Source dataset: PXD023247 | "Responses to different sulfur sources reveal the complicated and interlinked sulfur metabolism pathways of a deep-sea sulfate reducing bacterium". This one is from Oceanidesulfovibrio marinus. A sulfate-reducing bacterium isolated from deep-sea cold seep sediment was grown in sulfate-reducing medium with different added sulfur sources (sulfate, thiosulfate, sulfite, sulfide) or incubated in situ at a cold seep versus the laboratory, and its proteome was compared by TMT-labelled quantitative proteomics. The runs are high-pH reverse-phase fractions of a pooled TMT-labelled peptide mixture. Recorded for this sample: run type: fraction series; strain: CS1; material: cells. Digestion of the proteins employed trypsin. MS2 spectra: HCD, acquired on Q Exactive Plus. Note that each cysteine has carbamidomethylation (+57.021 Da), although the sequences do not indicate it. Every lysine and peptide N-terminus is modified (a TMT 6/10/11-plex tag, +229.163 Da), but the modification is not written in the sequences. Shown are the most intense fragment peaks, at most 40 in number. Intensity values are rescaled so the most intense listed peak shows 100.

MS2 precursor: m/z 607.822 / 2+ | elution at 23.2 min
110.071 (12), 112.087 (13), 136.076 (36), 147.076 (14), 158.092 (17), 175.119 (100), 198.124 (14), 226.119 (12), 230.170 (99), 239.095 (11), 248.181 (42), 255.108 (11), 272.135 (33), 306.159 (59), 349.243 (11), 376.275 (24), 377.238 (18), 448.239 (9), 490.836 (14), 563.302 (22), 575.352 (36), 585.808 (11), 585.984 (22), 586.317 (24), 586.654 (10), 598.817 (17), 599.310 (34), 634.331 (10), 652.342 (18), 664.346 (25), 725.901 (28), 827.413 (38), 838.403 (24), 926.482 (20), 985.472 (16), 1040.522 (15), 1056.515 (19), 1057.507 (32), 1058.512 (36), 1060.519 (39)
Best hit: FGETYVNR - near certain, 99%
Calculated mass: 1213.6294 Da
Intensity explained: 53%
Neutral mass: 1213.629 Da
Ions assigned:
y1 +R: 175.12
y5: 652.34
y7 +GE: 838.40
b1 +F: 377.24
b3 +GE: 563.30
b4 +T: 664.35
b5 +Y: 827.41
b6 +V: 926.48
b7 +N: 1040.52
y1-NH3: 158.09
y2-NH3: 272.14
y5-H2O: 634.33
a1: 349.24
p-H2O++: 598.82
p-NH3++: 599.31
imm R-NH3: 112.09
imm Y: 136.08
tag ion: 230.17